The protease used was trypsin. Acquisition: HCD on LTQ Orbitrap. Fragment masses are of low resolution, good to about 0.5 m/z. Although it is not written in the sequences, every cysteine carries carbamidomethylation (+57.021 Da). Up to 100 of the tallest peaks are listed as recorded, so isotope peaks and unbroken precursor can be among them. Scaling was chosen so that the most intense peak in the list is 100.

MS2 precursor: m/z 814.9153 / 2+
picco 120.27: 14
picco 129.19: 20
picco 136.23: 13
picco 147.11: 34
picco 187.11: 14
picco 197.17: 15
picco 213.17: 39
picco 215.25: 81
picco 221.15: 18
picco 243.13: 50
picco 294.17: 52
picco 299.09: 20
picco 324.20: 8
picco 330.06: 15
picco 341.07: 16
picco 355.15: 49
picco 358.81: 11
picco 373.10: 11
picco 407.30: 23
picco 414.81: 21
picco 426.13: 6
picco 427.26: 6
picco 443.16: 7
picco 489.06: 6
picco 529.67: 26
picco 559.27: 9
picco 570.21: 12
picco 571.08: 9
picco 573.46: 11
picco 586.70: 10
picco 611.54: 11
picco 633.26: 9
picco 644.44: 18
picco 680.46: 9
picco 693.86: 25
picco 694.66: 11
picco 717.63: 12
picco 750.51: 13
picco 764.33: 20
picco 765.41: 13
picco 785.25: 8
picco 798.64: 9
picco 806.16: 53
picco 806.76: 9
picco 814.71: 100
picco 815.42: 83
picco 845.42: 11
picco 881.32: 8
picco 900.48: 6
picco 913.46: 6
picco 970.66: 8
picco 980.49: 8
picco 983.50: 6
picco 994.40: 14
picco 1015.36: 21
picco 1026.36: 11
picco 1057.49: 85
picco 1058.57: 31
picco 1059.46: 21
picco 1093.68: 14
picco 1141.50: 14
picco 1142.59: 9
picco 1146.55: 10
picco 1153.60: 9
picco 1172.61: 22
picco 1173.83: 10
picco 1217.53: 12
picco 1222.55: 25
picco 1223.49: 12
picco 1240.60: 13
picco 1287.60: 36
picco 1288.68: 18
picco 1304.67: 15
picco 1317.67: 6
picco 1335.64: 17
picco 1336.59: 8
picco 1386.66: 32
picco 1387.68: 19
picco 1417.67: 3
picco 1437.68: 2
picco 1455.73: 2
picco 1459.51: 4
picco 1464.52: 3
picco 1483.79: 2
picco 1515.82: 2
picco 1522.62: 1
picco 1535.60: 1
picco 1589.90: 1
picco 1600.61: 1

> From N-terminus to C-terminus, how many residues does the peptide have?
13 residues in total.

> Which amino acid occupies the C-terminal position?
Lysine, K.

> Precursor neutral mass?
1627.816 Da = 2 × (m/z − 1.00728).

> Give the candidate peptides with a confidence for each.
* EIVDDPDKFYIFK (very strong)

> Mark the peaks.
1057.49 y8, 215.25 a2, 806.16 p-H2O++, 294.17 y2, 243.13 b2, 1287.60 y10, 147.11 y1, 1386.66 y11, 1058.57 y8 M+1, 529.67 y8++, 693.86 y11++, 1222.55 b10, 407.30 y3, 1172.61 y9, 1387.68 y11 M+1, 1288.68 y10 M+1, 644.44 y10++, 1335.64 b11, 750.51 y12++, 1223.49 b10 M+1, 570.21 y4, 845.42 y6, 586.70 y9++, 1336.59 b11 M+1, 324.20 b3-H2O, 1317.67 b11-H2O

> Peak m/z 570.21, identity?
mz=570.21; ion=y4; description=the last 4 residues (YIFK), charge 1+

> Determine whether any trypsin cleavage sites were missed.
The enzyme failed to cut after K8, giving a count of 1.

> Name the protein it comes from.
Sarcalumenin (srl, A0AUR2), residues 379 to 391.